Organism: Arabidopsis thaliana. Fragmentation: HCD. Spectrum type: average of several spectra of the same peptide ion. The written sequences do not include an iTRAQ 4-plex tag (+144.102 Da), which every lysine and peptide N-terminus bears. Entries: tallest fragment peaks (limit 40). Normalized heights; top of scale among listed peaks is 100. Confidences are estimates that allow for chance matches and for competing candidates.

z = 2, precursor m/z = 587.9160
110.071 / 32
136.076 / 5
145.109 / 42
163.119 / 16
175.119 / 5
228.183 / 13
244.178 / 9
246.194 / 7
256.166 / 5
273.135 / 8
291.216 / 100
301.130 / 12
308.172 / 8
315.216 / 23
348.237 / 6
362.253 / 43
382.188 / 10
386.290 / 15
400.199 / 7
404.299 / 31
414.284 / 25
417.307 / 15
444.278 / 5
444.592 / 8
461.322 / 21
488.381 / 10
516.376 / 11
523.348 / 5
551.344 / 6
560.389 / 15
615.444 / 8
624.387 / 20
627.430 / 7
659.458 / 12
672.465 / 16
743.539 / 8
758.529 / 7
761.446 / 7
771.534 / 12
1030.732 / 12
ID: KVVGVIK
Probability correct: 99%
Modified residues: only the fixed ones
Formula: C47[13C]9H103N12[15N]3O11
Calculated monoisotopic mass: 1173.8174 Da
Matched intensity: 49%
Cleavages seen: 6 of 6
Protein: Large ribosomal subunit protein uL11c (RPL11, Q9MAP3)
Stretches of unproven order: none
Fragment ions:
145.109: intact tag
256.166: int VVG
291.216: y1
386.290: y2-H2O
404.299: y2
417.307: b1
488.381: a2
516.376: b2
560.389: y4
615.444: b3
659.458: y5
672.465: b4
743.539: a5
758.529: y6
771.534: b5